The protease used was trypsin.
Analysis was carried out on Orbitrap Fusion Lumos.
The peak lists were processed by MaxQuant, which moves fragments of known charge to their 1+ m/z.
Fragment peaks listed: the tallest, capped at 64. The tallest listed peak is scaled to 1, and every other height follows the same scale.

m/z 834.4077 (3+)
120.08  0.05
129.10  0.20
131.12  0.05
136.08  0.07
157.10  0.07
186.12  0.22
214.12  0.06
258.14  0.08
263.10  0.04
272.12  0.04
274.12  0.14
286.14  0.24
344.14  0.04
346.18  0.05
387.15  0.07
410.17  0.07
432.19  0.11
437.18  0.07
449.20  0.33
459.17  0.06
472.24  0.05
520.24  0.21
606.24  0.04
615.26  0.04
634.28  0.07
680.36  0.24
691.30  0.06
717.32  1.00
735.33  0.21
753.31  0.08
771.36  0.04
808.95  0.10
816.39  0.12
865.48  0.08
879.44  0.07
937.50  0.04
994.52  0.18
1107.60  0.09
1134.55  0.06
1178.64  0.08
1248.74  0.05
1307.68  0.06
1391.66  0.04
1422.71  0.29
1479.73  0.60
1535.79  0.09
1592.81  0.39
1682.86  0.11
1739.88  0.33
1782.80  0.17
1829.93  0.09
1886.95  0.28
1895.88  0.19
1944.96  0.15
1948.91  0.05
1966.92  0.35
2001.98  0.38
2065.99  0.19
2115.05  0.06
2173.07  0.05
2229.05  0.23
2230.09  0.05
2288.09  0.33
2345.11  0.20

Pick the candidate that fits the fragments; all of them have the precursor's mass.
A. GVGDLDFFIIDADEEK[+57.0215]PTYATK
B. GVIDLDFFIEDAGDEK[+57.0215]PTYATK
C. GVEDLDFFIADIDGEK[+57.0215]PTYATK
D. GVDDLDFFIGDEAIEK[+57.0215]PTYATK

D, i.e. GVDDLDFFIGDEAIEK[+57.0215]PTYATK. Matched b and y ions stand at 9 for A, 5 for B, 6 for C and 19 for D.

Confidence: probable, 90%
Assignments: {"immonium F": 120.08, "a2": 129.10, "immonium Y": 136.08, "b2": 157.10, "b3": 272.12, "int(IGD)": 286.14, "int(DDL)": 344.14, "b4": 387.15, "int(DFF)": 410.17, "int(DDLD)": 459.17, "b6": 615.26, "y6": 680.36, "y7": 865.48, "y8": 994.52, "y9": 1107.60, "y10": 1178.64, "y11": 1307.68, "y12": 1422.71, "y13": 1479.73, "y14": 1592.81, "y15": 1739.88, "y16": 1886.95, "y17": 2001.98, "y18": 2115.05, "y19": 2230.09, "y20": 2345.11}